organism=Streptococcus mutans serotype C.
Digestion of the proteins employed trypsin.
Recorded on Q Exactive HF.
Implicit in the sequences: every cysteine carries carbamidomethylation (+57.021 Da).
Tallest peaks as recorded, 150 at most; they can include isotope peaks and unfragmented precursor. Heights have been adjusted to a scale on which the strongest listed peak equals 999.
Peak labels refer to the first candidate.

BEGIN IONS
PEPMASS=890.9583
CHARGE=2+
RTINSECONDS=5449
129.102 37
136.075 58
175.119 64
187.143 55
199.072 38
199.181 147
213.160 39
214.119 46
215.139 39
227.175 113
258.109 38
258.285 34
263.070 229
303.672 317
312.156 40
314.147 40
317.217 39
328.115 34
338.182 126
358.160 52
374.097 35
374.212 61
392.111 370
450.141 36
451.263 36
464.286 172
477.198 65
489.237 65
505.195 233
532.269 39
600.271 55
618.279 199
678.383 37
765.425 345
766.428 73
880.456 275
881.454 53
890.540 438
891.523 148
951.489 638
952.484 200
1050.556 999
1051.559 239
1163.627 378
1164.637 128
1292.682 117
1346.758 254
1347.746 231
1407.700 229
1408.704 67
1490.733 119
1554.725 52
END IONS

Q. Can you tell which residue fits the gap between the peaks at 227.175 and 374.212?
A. Observed difference: 147.037. Matching residue: methionine (M) with oxidation. Residue mass: 147.035.

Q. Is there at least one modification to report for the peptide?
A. Yes; oxidation on M3.

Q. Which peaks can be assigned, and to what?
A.
y1 +R 175.119
y2 +Y 338.182
y3 +I 451.263
y6 +SNL 765.425
y7 +D 880.456
y8 +A 951.489
y9 +V 1050.556
y10 +I 1163.627
y11 +E 1292.682
y12 +D 1407.700
y13 +M(+15.99) 1554.725
b2 +LI 227.175
b3 +M(+15.99) 374.212
b4 +D 489.237
b5 +E 618.279
b5-H2O 600.271
b7-CH4SO 766.428
a2 199.181
internal-IV 213.160
internal-M(+15.99)D 263.070
internal-DEI 358.160
internal-M(+15.99)DE 392.111
internal-IM(+15.99)DE 505.195
immonium Y 136.075
y7 13C 881.454
y8 13C 952.484
y9 13C 1051.559
y10 13C 1164.637
y12 13C 1408.704

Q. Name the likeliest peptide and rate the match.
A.
  LIM(+15.99)DEIVADSNLIYR (high)